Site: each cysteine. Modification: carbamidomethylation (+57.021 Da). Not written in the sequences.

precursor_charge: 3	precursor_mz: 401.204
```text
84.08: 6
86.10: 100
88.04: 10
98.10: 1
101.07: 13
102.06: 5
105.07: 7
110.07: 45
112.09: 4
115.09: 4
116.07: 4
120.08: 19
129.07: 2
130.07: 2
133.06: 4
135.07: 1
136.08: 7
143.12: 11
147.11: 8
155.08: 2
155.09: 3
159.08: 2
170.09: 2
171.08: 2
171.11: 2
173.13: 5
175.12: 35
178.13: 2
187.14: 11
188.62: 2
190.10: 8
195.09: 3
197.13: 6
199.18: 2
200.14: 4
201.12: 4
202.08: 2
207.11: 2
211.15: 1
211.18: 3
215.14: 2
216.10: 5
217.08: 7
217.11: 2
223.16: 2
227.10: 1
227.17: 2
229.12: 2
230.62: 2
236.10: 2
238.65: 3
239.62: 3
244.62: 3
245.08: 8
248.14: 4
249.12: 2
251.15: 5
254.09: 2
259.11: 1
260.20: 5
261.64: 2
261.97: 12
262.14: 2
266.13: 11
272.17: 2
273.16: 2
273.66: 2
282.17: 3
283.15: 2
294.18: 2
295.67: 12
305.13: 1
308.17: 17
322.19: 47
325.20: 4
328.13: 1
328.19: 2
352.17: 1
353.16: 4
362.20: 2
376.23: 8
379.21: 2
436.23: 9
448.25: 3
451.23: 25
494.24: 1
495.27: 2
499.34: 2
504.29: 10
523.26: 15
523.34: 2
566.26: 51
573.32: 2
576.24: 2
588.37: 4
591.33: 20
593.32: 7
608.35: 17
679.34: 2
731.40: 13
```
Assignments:
y1: 175.12
y2: 322.19
y3: 451.23
y4: 566.26
y5: 679.34
b2: 171.11
b3: 308.17
b4: 436.23
b5: 523.26
b5++: 262.14
y3-H2O++: 217.11
a2: 143.12
a5: 495.27
internal SI-CO: 173.13
internal SI: 201.12
internal QS: 216.10
internal DE-CO: 217.08
internal LH-CO: 223.16
internal ID: 229.12
internal DE: 245.08
internal LH: 251.15
internal HQ: 266.13
internal HQS: 353.16
internal LHQ: 379.21
Imm-L/I: 86.10
Imm-D: 88.04
Imm-Q: 101.07
Imm-E: 102.06
Imm-H: 110.07
Imm-R-NH3: 112.09
Imm-F: 120.08
Peptide matches:
* GLHQSIDEFR (prob. 99%)
Theoretical neutral mass: 1200.5887 Da
Backbone bonds with an ion: 8 of 9
Protein match: Plectin (PLEC, A0A8I3N0L9)
Location: 639-648
Taxon: Canis lupus
Observed mass: 1200.590 Da
Residues the ladder does not order: G1-L2

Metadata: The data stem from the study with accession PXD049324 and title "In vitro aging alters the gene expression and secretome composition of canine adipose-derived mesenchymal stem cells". The sample is from Canis lupus familiaris. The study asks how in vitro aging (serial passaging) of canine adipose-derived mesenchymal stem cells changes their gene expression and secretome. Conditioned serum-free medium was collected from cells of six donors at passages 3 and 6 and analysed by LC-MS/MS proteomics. Recorded for this sample: strain: adipose-derived mesenchymal stem cells; material: secretome (conditioned culture medium); health: healthy donor; medium: serum-free DMEM low glucose, 48 h; extract: TCA/deoxycholate protein precipitation, trypsin digest. Proteins were digested with trypsin. Acquisition instrument: Q Exactive Plus.